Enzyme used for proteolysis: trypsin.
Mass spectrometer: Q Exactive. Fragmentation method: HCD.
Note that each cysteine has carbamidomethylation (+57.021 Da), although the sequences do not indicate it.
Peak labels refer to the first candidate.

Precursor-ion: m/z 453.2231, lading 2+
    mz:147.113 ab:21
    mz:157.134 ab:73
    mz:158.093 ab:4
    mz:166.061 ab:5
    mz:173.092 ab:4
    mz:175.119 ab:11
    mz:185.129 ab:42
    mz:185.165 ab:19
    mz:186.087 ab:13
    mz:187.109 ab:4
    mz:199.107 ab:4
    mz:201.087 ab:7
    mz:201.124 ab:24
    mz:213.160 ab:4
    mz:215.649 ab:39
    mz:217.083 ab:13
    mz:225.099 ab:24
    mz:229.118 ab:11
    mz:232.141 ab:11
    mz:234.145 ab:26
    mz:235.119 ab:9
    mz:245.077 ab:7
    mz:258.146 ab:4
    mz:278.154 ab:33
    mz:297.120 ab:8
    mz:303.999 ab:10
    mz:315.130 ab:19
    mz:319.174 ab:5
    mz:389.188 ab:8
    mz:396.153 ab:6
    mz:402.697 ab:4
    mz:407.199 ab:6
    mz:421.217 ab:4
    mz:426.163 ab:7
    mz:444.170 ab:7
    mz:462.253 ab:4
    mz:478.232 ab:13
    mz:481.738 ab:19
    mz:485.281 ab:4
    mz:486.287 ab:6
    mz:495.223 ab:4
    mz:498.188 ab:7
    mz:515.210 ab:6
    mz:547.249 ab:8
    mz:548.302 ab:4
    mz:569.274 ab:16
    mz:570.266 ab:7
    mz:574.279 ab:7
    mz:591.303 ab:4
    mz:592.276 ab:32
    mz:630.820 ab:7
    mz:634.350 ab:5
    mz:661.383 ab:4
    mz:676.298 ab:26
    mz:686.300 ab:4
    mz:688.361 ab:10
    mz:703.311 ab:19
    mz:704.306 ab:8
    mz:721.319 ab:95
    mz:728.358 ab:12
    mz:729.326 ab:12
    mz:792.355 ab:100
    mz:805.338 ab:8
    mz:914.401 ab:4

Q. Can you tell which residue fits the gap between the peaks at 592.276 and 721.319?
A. The gap equals 129.043 and corresponds to glutamate (E), which has a residue mass of 129.043.

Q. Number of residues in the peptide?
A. 8 residues.

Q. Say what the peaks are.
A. 147.11 (y1); 278.15 (y2); 407.20 (y3); 478.23 (y4); 592.28 (y5); 721.32 (y6); 792.36 (y7); 185.13 (b2); 389.19 (y3-H2O); 703.31 (y6-H2O); 157.13 (a2); 158.09 (int. NA-CO); 173.09 (int. AE-CO); 186.09 (int. NA); 201.09 (int. AE); 297.12 (int. AEN-H2O); 315.13 (int. AEN); 444.17 (int. ENAE)

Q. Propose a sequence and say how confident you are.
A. LAENAEMK (confidence 99%)

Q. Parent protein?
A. Lupus La protein homolog (SSB, P10881), residues 217 to 224.

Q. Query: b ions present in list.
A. b2.

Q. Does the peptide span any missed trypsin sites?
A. No.

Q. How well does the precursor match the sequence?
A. We calculate m/z 453.2235, so the error is -0.9 ppm.